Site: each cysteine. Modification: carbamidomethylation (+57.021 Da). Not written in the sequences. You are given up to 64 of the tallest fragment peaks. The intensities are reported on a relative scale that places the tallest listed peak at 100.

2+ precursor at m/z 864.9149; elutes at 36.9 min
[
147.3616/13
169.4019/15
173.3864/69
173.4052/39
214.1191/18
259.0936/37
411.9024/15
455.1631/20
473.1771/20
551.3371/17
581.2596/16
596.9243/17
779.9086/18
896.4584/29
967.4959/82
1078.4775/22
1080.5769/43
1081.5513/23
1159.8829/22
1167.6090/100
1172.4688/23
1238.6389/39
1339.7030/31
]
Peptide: EEMTASLAEVNYMIK
Confidence: high
PTMs: none
Formula: C74H121N17O26S2
Bond coverage: 7 of 14
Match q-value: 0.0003
From protein: Methyl-accepting chemotaxis protein McpA (mcpA, A0A0D8FWC1)
Neutral mass: 1727.815 Da
Stretches of unproven order: E9-K15
Fragment matches: [(214.1191, "internal-VN"), (259.0936, "b2"), (473.1771, "b4-H2O"), (896.4584, "y7"), (967.4959, "y8"), (1080.5769, "y9"), (1167.6090, "y10"), (1238.6389, "y11"), (1339.7030, "y12")]

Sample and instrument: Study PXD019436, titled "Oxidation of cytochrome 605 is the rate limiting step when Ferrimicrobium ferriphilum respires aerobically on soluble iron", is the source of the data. Sample organism: Ferrimicrobium acidiphilum DSM 19497. Sample details: run type: fraction series; strain: DSM 19497; material: cells; fraction: basic reverse phase fraction 09. The protease used was trypsin. The instrument was Orbitrap Fusion, and the fragmentation method was HCD.